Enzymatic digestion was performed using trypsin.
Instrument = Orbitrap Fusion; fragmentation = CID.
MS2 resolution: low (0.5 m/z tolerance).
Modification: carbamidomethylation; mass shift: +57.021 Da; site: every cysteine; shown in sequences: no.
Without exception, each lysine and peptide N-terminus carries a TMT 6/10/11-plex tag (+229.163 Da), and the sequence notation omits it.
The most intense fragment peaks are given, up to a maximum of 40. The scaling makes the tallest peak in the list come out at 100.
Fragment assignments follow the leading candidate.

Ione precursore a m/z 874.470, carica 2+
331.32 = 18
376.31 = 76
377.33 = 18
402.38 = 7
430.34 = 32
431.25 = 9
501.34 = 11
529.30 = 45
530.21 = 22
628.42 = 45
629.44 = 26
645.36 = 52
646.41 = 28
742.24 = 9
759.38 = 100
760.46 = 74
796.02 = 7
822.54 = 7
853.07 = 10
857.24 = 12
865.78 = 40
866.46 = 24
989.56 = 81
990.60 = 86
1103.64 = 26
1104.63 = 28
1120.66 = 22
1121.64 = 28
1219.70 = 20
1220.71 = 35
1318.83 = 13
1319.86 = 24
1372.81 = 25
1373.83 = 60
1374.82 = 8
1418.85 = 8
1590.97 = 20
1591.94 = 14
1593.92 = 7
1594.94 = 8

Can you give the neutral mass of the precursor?
With 1.00728 as the proton mass, (m/z − 1.00728) × 2 = 1746.925 Da.

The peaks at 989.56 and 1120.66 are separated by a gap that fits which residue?
Taking the difference yields 131.10, in agreement with methionine (M), residue mass 131.04.

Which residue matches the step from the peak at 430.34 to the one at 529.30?
With a residue mass of 99.07, valine (V) matches the gap of 98.96.

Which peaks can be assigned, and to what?
y5 or b5: 759.38
y7: 989.56
y1: 376.31
y4: 645.36
b3: 529.30
b4: 628.42
p-H2O++: 865.78
b2: 430.34
y4 iso1: 646.41
b8: 1103.64
b11: 1372.81
y8: 1120.66
y9: 1219.70
y1 iso1: 377.33
b1: 331.32
y10: 1318.83
a3: 501.34
b2 iso1: 431.25
a2: 402.38

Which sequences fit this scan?
TVVVMDDNPGDK
Probability correct: 0.99

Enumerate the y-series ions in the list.
y1, y4, y7, y8, y9 and y10.